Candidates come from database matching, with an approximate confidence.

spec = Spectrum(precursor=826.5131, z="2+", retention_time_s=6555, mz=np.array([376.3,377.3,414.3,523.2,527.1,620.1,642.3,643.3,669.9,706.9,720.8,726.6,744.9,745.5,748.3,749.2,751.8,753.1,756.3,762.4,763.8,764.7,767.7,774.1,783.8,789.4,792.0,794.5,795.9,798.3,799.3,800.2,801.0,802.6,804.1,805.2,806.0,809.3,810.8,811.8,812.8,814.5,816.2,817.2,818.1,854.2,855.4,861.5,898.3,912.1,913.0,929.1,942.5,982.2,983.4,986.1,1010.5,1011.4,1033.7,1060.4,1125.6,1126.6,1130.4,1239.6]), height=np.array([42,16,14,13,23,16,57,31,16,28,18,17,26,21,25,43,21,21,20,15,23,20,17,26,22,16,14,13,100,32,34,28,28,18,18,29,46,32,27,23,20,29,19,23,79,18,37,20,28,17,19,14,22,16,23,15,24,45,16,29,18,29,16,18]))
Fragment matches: y1 = 376.3 | y2 = 523.2 | y4 = 798.3 | y6 = 1010.5 | y7 = 1125.6 | b2 = 414.3 | b3 = 527.1 | b4 = 642.3 | y1 isotope = 377.3 | b4 isotope = 643.3
Rank 1: [TMT6plex]-AILDLVQFFK[TMT6plex]
Confidence in the match: 99%
Modifications: a TMT 6/10/11-plex tag on the N-terminus and a TMT 6/10/11-plex tag on K10
Elemental formula: C75[13C]8H132N14[15N]2O18
Precursor mass error: +0.1 ppm
Cleavages seen: 6 of 9
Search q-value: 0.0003
Organism: Mus musculus
Observed mass: 1651.012 Da

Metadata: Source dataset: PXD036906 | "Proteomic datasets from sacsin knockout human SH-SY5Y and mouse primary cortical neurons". Organism(s): Mus musculus. Proteolytic enzyme: trypsin. Spectra were acquired by CID fragmentation. Expect fragment mass errors of up to 0.5 m/z.